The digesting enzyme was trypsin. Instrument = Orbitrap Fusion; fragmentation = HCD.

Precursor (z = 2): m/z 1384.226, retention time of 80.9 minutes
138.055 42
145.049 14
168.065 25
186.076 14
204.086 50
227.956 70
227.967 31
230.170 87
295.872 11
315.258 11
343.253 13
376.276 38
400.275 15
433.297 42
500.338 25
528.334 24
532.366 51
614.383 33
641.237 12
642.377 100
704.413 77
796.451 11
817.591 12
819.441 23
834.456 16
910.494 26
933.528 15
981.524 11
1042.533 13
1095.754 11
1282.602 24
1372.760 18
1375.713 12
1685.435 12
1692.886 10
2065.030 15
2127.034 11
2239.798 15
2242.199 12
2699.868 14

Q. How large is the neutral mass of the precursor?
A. It is 2766.437 Da, since (m/z − 1.00728) × 2 gives that value.

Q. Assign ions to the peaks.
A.
- 376.276: y1 +K(tmt)
- 433.297: y2 +G
- 532.366: y3 +V
- 704.413: y5 +GD
- 819.441: y6 +D
- 1372.760: y11
- 343.253: b1 +(tmt)-L
- 400.275: b2 +G
- 528.334: b3 +Q
- 642.377: b4 +N
- 796.451: b6 +PG
- 910.494: b7 +N
- 1282.602: b10 +C(cam)PD
- 315.258: a1
- 500.338: a3
- 614.383: a4
- 1375.713: precursor-NH3++
- 641.237: internal PGNC(cam)PD
- 230.170: whole tag

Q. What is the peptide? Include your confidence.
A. (tmt)-LGQNPGNC(cam)PDIAQQLIDGDVGK(tmt)
Confidence: very high, 99%